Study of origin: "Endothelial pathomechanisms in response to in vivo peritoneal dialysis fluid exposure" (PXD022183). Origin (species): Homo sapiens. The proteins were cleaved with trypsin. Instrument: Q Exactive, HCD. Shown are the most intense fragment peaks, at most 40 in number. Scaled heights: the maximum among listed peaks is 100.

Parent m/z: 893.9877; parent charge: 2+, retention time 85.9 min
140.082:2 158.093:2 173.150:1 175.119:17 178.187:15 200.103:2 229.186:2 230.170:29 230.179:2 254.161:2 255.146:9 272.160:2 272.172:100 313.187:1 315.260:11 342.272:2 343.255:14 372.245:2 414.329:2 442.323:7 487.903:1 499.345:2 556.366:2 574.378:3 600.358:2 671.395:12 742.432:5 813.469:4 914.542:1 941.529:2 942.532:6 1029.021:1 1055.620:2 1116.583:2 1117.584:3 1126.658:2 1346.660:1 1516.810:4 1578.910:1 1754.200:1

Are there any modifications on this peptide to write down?
Yes, the peptide has a TMT 6/10/11-plex tag on the N-terminus and deamidation on N5.

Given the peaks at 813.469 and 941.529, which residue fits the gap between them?
The spacing comes out at 128.060. That corresponds to glutamine (Q), residue mass 128.059.

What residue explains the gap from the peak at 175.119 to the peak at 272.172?
The residue mass of proline (P) is 97.053, which matches the gap of 97.053.

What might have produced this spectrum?
#1 (+229.16)-IVGGN(+0.98)AAQLAQFDPR | confident

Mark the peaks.
158.093 y1-NH3+, 175.119 y1+, 200.103 int(AQ), 230.170 tag ion, 254.161 y2-H2O+, 255.146 y2-NH3+, 272.172 y2+, 313.187 int(AQL), 315.260 a1+, 343.255 b1+, 414.329 a2+, 442.323 b2+, 499.345 b3+, 556.366 b4+, 671.395 b5+, 742.432 b6+, 813.469 b7+, 941.529 b8+, 1116.583 y10+